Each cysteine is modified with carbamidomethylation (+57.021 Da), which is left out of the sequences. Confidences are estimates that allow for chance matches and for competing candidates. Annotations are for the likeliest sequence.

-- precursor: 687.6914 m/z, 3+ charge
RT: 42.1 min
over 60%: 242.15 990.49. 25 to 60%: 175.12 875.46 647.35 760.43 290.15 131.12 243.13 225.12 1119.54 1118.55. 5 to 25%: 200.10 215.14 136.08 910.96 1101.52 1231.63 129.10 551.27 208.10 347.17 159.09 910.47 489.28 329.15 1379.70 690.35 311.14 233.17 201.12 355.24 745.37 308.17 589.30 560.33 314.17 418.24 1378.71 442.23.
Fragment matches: b2 242.15; y9 990.49; y1 175.12; y8 875.46; y6 647.35; y7 760.43; y2 290.15; internal LE 243.13; b2-NH3 225.12; y10 isotope 1119.54; y10 1118.55; internal AQ 200.10; internal LE-CO 215.14; y16²⁺ isotope 910.96; y10-NH3 1101.52; y11 1231.63; y10-NH3²⁺ 551.27; internal AQF 347.17; y16²⁺ 910.47; y4 489.28; internal EAQ 329.15; y12 isotope 1379.70; internal EAQ-H2O 311.14; internal IS 201.12; b3 355.24; y13-NH3²⁺ 745.37; internal LEA 314.17; y3 418.24; y12 1378.71; internal QLEA 442.23
Proposed sequence: LQLEAQFLQDDISAAKDR
Posterior probability: 0.99
Mods: none
Chemical formula: C89H145N25O31
Error: -0.7 ppm
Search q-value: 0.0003
Protein: Filensin (BFSP1, Q12934)
Protein positions: 158-175
Protein's organism: Homo sapiens
Neutral mass: 2060.052 Da

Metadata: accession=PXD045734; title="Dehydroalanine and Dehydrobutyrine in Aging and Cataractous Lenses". The sample originates from Homo sapiens. Recorded for this sample: material: lens fiber cells; extract: urea-insoluble fraction; lens region: outer nucleus. The proteins underwent trypsin digestion. MS instrument: Q Exactive | fragmentation: HCD.